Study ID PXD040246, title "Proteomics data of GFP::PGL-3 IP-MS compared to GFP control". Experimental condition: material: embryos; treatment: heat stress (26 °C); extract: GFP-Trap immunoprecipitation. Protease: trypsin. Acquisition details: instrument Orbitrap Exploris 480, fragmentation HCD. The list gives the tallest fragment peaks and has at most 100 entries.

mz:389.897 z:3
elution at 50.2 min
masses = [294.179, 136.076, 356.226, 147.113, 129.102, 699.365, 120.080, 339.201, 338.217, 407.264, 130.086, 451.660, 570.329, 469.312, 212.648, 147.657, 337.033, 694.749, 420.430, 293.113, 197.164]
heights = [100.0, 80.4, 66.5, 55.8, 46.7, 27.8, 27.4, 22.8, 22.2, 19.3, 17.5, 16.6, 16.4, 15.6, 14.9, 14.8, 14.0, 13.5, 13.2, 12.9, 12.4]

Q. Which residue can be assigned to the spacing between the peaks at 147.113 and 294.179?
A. Observed 147.066, residue mass 147.068, matched to phenylalanine (F).

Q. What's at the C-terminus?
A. Lysine, written K.

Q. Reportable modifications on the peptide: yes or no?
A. Nope.

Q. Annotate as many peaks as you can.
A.
ion	m/z
y2	294.18
Y immonium	136.08
b3	356.23
y1	147.11
y1-H2O	129.10
y5	699.37
F immonium	120.08
b3-NH3	339.20
b3-H2O	338.22
y3	407.26
y1-NH3	130.09
y4	570.33
b4	469.31
int(EY)	293.11

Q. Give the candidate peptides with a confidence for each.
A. KNLIEYIFK
Match probability: 0.99

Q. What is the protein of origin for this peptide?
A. Large ribosomal subunit protein eL19 (rpl-19, O02639), residues 136 to 144.

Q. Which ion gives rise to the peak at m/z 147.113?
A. m/z 147.113 corresponds to y1, i.e. the last residue (K), charge 1+.

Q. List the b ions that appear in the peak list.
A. b3 and b4.